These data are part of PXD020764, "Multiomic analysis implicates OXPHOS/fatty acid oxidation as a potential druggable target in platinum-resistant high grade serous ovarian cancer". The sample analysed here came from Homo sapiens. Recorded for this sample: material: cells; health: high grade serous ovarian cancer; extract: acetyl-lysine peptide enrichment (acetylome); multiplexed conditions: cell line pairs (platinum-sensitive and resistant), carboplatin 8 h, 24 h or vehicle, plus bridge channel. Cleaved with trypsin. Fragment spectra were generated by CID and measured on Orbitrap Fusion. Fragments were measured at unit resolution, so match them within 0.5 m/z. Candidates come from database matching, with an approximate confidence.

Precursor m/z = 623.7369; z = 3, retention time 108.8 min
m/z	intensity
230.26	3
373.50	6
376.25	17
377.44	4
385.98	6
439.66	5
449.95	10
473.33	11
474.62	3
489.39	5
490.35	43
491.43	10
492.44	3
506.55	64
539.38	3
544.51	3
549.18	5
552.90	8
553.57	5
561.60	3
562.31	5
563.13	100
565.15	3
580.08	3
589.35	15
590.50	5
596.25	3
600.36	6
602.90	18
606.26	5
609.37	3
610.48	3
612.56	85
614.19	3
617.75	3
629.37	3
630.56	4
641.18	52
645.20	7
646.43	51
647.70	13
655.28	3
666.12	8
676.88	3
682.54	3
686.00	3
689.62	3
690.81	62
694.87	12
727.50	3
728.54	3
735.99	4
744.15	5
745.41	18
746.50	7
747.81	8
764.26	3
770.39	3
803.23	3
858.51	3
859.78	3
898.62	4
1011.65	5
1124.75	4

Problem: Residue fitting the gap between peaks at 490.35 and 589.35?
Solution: A gap of 99.00 fits valine (V), residue mass 99.07.

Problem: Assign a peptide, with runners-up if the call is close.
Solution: [TMT6plex]-TLGVK[Acetyl]QLIVGVNK[TMT6plex]
Probability: 0.99

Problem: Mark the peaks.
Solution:
563.13  b8(2+)
612.56  b9(2+)
506.55  b7(2+)
690.81  b11(2+)
641.18  b10(2+)
646.43  y4
490.35  y2
745.41  y5
376.25  y1
589.35  y3
473.33  a3
449.95  b6(2+)
491.43  y2 M+1
746.50  y5 M+1
600.36  b4
1011.65  b7
590.50  y3 M+1
898.62  b6
377.44  y1 M+1
1124.75  b8
629.37  y4-17
770.39  b5
858.51  y6

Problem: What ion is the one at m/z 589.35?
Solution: m/z 589.35 corresponds to y3, i.e. the last 3 residues (VNK), charge 1+.

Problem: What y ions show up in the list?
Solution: y1, y2, y3, y4, y5 and y6.

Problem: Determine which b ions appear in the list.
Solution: b4, b5, b6, b7, b8, b9, b10 and b11.